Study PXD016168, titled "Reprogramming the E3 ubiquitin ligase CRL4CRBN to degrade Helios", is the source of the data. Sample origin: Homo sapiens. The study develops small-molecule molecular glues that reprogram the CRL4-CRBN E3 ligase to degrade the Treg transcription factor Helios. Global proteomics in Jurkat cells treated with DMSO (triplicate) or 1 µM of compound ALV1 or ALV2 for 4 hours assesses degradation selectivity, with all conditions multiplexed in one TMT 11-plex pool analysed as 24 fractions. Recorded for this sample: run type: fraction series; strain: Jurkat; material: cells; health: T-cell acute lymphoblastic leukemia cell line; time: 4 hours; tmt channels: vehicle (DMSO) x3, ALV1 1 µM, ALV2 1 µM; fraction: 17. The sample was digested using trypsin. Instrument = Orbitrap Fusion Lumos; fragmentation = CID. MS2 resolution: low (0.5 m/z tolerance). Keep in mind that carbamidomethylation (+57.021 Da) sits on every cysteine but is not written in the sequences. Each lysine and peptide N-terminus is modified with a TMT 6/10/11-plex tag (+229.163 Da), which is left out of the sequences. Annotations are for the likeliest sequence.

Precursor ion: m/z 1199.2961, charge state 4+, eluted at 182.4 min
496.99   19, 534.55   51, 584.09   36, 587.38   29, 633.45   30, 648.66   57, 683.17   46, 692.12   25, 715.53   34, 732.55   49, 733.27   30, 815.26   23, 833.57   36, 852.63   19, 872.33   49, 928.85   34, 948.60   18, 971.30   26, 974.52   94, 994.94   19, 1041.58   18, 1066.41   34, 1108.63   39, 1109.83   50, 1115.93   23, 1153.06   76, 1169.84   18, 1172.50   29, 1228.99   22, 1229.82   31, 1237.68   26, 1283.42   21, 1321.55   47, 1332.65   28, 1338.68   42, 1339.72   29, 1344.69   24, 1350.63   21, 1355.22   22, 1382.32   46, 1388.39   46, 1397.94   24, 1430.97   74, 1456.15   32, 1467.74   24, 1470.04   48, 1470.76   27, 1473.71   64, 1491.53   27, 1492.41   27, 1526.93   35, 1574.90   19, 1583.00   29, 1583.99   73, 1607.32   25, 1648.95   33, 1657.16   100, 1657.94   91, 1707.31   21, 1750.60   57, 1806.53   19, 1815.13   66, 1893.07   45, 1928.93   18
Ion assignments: 633.45 (y5), 833.57 (y7), 948.60 (y8), 1108.63 (y9), 1237.68 (y10), 1338.68 (y11), 1467.74 (y12), 1169.84 (y20++), 1470.04 (y25++), 1583.99 (y27++), 1657.16 (y28++), 1750.60 (y30++), 1815.13 (y31++), 1893.07 (y33++), 587.38 (b3), 715.53 (b4), 852.63 (b5), 534.55 (b8++), 584.09 (b9++), 648.66 (b10++), 692.12 (b11++), 815.26 (b13++), 1115.93 (b18++), 1172.50 (b19++), 1355.22 (b22++), 1456.15 (b24++), 971.30 (b24+++), 994.94 (b25+++), 1607.32 (b27++), 1153.06 (b29+++), 1321.55 (b33+++), 1350.63 (b34+++), 1388.39 (b35+++), 1430.97 (b36+++), 1473.71 (b37+++), 1574.90 (y27-H2O++), 1339.72 (y11 isotope)
What it could be:
1. DIEQHSAGVESVFN(deam)ICDVLLHDSDACANETECDSIQQTTR (prob. 0.55)
2. DIEQ(deam)HSAGVESVFNICDVLLHDSDACANETECDSIQQTTR (prob. 0.05)
3. DIEQHSAGVESVFNICDVLLHDSDACANETECDSIQQTTR via the M+1 peak (prob. 0.05)